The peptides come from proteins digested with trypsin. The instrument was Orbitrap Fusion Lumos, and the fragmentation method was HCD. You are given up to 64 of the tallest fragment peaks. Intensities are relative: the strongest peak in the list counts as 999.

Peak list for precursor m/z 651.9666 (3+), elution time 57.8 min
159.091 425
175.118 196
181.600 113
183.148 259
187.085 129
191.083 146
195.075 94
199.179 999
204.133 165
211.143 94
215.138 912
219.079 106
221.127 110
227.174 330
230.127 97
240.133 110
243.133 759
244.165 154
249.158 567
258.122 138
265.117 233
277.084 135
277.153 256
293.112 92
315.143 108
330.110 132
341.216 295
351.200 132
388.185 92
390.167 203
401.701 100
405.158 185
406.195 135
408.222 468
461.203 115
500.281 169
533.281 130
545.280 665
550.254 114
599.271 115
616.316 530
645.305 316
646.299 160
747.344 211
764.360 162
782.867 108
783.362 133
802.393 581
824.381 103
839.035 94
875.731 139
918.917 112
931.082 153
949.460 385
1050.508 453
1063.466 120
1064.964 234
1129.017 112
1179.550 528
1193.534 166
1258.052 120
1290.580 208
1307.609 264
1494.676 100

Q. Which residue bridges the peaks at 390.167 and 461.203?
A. The spacing comes out at 71.036. That corresponds to alanine (A), residue mass 71.037.

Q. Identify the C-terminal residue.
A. Residue: lysine (K).

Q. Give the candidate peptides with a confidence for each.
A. IEM[+15.9949]AWQETFWAHGFGK
ID confidence: 0.99
Runners-up: n/a

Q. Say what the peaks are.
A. 159.091 imm(W), 191.083 internal M[+15.9949]A-CO, 204.133 y2, 215.138 a2, 219.079 internal M[+15.9949]A, 230.127 internal AW-CO, 243.133 b2, 258.122 internal AW, 277.084 internal EM[+15.9949], 315.143 internal WQ, 351.200 y3, 390.167 b3, 401.701 y7^2+, 405.158 internal M[+15.9949]AW, 408.222 y4, 461.203 b4, 545.280 y5, 616.316 y6, 645.305 y11-H2O^2+, 747.344 y12^2+, 782.867 y13^2+, 783.362 y13^2+ iso1, 802.393 y7, 949.460 y8, 1050.508 y9, 1179.550 y10, 1290.580 y11-NH3, 1307.609 y11